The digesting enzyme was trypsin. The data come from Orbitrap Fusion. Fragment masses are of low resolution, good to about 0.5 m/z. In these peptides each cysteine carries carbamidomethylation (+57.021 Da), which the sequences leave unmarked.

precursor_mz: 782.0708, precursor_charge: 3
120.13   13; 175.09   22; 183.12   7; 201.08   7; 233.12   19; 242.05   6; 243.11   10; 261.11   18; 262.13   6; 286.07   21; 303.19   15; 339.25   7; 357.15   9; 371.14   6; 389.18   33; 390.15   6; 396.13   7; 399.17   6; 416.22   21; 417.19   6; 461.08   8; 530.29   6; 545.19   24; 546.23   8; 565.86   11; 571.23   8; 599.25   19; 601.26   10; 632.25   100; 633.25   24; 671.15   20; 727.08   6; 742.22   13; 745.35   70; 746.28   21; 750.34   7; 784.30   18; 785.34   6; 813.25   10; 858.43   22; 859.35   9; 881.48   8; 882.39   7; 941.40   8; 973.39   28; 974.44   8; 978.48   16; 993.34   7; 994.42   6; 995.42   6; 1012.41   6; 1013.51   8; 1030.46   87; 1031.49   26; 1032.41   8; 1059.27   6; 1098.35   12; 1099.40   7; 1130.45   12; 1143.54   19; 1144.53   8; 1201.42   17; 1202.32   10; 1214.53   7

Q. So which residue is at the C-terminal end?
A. It is arginine (R).

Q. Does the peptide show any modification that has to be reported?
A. Negative.

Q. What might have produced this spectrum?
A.
- FLQPIGQCDAALGDLLSELQR: secure, 99%

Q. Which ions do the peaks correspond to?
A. 175.09 is y1; 233.12 is a2; 243.11 is b2-18; 261.11 is b2; 286.07 is y2-17; 303.19 is y2; 371.14 is b3-18; 389.18 is b3; 390.15 is b3 isotope; 399.17 is y3-17; 416.22 is y3; 417.19 is y3 isotope; 545.19 is y4; 546.23 is y4 isotope; 565.86 is b10^2; 599.25 is b5; 601.26 is b11^2; 632.25 is y5; 633.25 is y5 isotope; 745.35 is y6; 746.28 is y6 isotope; 784.30 is b7; 785.34 is b7 isotope; 858.43 is y7; 859.35 is y7 isotope; 973.39 is y8; 974.44 is y8 isotope; 978.48 is y18^2; 1013.51 is y9-17; 1030.46 is y9; 1031.49 is y9 isotope; 1059.27 is b9; 1130.45 is b10; 1143.54 is y10; 1144.53 is y10 isotope; 1201.42 is b11; 1202.32 is b11 isotope; 1214.53 is y11

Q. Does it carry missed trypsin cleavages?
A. Missed sites: 0.

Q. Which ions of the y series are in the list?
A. y1, y2, y3, y4, y5, y6, y7, y8, y9, y10, y11 and y18.